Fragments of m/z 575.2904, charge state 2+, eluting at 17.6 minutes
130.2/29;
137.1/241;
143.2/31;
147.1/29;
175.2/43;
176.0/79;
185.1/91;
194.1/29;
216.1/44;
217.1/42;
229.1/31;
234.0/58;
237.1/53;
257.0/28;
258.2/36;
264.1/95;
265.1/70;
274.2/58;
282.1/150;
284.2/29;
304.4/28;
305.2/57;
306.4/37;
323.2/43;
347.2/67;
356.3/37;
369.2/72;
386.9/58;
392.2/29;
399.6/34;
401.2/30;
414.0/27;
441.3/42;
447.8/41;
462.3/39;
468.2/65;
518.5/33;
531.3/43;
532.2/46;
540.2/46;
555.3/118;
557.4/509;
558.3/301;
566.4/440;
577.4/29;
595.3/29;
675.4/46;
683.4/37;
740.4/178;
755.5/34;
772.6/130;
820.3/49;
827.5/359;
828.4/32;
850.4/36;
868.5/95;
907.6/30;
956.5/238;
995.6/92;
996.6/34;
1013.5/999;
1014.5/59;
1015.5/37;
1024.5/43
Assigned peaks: 185.1 [y(1)], 282.1 [y(2)], 468.2 [y(3)], 555.3 [y(4)], 683.4 [y(5)], 740.4 [y(6)], 827.5 [y(7)], 956.5 [y(8)], 1013.5 [y(9)], 194.1 [b(2)], 323.2 [b(3)], 595.3 [b(6)], 868.5 [b(8)], 264.1 [y(2)-H2O], 995.6 [y(9)-H2O], 176.0 [b(2)-H2O], 305.2 [b(3)-H2O], 392.2 [b(4)-H2O], 577.4 [b(6)-H2O], 850.4 [b(8)-H2O], 566.4 [prec-H2O²⁺], 828.4 [y(7)+i], 1014.5 [y(9)+i]
Possible peptides:
1. K[Label:13C(6)15N(2)]GESGQSWPR[Label:13C(6)15N(4)] (99%)
Formula: C36[13C]12H74N10[15N]6O16; Monoisotopic mass: 1148.5693 Da; Mass error: -2.7 ppm; Intensity explained: 55%; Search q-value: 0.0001; Protein: Prostaglandin E synthase 3 (PTGES3, Q15185); Order not shown by the fragments: none

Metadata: The sample was prepared from Homo sapiens. Sample details: strain: HEK293 Flp-In T-REx; material: whole cell lysate; medium: SILAC DMEM high glucose with 10% dialyzed FBS; time: 72 h after siRNA transfection; silac mix: TRABD siRNA versus non-targeting siRNA. Protein cleavage by trypsin. Run on Orbitrap Ascend, fragmented with HCD. Expect fragment mass errors of up to 0.5 m/z.